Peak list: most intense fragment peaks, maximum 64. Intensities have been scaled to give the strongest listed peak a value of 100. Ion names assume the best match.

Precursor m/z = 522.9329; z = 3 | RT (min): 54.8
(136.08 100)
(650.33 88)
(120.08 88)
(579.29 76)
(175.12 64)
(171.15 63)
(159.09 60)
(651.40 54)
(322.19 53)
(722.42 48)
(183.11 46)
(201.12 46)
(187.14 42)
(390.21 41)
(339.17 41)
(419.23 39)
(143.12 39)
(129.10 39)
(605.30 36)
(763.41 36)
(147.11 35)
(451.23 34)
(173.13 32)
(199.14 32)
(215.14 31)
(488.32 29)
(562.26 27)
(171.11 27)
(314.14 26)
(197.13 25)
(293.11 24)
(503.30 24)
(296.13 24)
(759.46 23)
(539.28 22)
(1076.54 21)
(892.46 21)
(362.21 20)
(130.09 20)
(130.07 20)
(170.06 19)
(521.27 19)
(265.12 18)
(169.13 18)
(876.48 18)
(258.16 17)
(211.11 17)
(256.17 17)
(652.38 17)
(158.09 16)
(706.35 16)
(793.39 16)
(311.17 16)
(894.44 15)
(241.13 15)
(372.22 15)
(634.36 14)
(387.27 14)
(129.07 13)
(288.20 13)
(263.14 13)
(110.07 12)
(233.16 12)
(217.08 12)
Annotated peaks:
175.12: y1
322.19: y2
451.23: y3
579.29: y4
650.33: y5
763.41: y6
892.46: y7
1076.54: y9
199.14: b2
362.21: b3
158.09: y1-NH3
562.26: y4-NH3
171.15: a2
296.13: internal-EPS-H2O
314.14: internal-EPS
120.08: imm F
136.08: imm Y
Putative peptide: VVYEPSELAQEFR - confident
Modifications: none
Precursor mass error: +2.7 ppm
Share of listed intensity explained: 40%
Backbone bonds with an ion: 10 of 12
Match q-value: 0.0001
Observed mass: 1565.777 Da
Order taken from the database: P5-S6
Another precursor seems to contribute: EVQLSLTSTWGSQK, charge 3, m/z 521.94; its peaks: y1 147.11, y4 419.23, y5 605.30, y6 706.35, y7 793.39, y8 894.44

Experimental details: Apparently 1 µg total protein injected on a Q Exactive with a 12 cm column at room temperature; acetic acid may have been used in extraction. Digestion was done with trypsin. Precursors were fragmented using HCD.